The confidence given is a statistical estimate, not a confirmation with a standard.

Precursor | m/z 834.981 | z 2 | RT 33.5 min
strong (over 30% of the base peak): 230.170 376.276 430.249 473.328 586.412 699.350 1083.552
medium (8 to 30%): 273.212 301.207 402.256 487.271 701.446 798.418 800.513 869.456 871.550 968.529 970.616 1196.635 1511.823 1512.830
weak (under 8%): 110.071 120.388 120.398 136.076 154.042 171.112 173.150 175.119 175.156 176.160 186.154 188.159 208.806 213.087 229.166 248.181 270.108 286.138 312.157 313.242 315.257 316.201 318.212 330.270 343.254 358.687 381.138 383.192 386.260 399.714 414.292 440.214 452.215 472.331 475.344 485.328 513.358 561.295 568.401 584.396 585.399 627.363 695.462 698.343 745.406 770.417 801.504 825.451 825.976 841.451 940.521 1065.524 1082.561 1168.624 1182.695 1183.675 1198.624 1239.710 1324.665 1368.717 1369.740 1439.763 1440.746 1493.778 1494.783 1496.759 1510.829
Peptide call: [+229.1629]-AEGPDVAVDLPK[+229.1629] (confidence 99%)
Modified residues: a TMT 6/10/11-plex tag on the N-terminus and a TMT 6/10/11-plex tag on K12; Elemental formula: C69[13C]8H127N15[15N]2O23; Share of listed intensity explained: 79%; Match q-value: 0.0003; From protein: Neuroblast differentiation-associated protein AHNAK (AHNAK, Q09666); Species: Homo sapiens
Fragment annotation: y2 = 473.328 | tag ion = 230.170 | b9 = 1083.552 | b5 = 699.350 | y3 = 586.412 | b2 = 430.249 | y1 = 376.276 | b7 = 869.456 | b6 = 798.418 | b1 = 301.207 | b10 = 1196.635 | b3 = 487.271 | y4 = 701.446 | y7 = 970.616 | a1 = 273.212 | b8 = 968.529 | y6 = 871.550 | a2 = 402.256 | y5 = 800.513 | y10 = 1239.710 | precursor-H2O++ = 825.976 | y9 = 1182.695 | y3-H2O = 568.401 | internal PD = 213.087 | internal DVA = 286.138 | internal VA = 171.112 | internal PDV = 312.157 | internal GPD = 270.108 | internal PDVA = 383.192

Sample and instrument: The sample comes from Homo sapiens. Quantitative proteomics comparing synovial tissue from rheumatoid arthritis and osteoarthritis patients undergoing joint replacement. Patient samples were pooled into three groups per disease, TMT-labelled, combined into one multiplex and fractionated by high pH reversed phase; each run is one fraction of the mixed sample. Recorded for this sample: run type: fraction series; material: synovial tissue; mixed groups: rheumatoid arthritis pools and osteoarthritis pools; extract: high pH reversed-phase peptide fraction. Digestion enzyme: trypsin. Mass spectrometer: Q Exactive. Fragmentation method: HCD.